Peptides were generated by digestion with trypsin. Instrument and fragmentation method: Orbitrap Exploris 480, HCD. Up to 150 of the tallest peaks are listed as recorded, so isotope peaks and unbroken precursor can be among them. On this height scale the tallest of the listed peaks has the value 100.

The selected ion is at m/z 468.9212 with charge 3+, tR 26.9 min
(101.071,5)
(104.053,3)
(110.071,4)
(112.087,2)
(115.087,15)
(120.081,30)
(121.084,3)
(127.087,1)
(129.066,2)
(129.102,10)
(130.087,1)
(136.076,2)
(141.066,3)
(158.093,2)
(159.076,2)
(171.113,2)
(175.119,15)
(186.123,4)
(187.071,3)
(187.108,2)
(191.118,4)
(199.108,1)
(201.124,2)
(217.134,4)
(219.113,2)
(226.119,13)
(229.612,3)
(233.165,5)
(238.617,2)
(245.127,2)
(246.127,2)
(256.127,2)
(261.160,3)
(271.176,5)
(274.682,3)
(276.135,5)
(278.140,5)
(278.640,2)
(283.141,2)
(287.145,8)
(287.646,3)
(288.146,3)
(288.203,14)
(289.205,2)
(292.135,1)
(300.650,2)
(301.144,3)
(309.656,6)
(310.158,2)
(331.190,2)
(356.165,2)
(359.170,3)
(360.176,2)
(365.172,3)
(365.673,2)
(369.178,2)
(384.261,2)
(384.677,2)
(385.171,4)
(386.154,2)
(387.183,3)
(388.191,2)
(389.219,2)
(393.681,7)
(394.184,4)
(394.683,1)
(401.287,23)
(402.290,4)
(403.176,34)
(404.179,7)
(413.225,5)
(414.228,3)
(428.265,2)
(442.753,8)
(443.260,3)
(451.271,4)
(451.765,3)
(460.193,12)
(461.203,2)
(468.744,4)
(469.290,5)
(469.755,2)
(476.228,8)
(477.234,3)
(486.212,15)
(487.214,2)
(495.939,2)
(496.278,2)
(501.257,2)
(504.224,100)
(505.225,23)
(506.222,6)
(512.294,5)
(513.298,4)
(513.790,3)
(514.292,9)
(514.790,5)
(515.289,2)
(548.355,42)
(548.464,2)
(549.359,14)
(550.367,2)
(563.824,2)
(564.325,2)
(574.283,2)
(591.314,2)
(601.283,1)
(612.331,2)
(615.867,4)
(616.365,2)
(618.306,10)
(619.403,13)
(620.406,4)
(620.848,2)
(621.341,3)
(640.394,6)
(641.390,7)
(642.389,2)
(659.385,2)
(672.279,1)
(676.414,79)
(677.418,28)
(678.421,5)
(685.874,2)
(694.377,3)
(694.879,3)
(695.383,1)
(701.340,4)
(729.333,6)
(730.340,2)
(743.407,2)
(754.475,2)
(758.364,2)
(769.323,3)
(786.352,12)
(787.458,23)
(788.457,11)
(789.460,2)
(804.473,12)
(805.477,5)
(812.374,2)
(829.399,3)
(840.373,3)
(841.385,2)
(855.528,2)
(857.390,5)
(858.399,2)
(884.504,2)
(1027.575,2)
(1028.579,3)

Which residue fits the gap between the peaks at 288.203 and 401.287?
The interval measures 113.084 and matches leucine or isoleucine (L/I), residue mass 113.084.

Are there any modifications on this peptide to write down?
No, none to report.

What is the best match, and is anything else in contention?
RMDTPQGAFILR (secure)

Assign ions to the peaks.
101.071 [imm(Q)] | 104.053 [imm(M)] | 112.087 [imm(R-17)] | 120.081 [imm(F)] | 121.084 [imm(F) iso1] | 129.066 [internal GA] | 158.093 [y1-17] | 171.113 [internal TP-28] | 175.119 [y1] | 191.118 [internal AF-28] | 199.108 [internal TP] | 219.113 [internal AF] | 226.119 [internal PQ] | 233.165 [internal FI-28] | 261.160 [internal FI] | 271.176 [y2-17] | 274.682 [y4(2+)] | 276.135 [internal GAF] | 283.141 [internal PQG] | 288.203 [y2] | 289.205 [y2 iso1] | 292.135 [b5-18(2+)] | 301.144 [b5(2+)] | 356.165 [b6-18(2+)] | 365.172 [b6(2+)] | 365.673 [b6(2+) iso1] | 384.261 [y3-17] | 384.677 [b7-18(2+)] | 386.154 [b3-17] | 389.219 [internal GAFI] | 393.681 [b7(2+)] | 394.184 [b7(2+) iso1] | 394.683 [b7(2+) iso2] | 401.287 [y3] | 402.290 [y3 iso1] | 403.176 [b3] | 404.179 [b3 iso1] | 442.753 [y8-17(2+)] | 443.260 [y8-17(2+) iso1] | 451.271 [y8(2+)] | 476.228 [a4] | 477.234 [a4 iso1] | 486.212 [b4-18] | 487.214 [b4-18 iso1] | 504.224 [b4] | 505.225 [b4 iso1] | 548.355 [y4] | 549.359 [y4 iso1] | 550.367 [y4 iso2] | 601.283 [b5] | 659.385 [y6-17] | 676.414 [y6] | 677.418 [y6 iso1] | 678.421 [y6 iso2] | 701.340 [a6] | 729.333 [b6] | 730.340 [b6 iso1] | 758.364 [a7] | 769.323 [b7-17] | 786.352 [b7] | 804.473 [y7] | 805.477 [y7 iso1] | 829.399 [a8] | 840.373 [b8-17] | 857.390 [b8] | 858.399 [b8 iso1] | 884.504 [y8-17]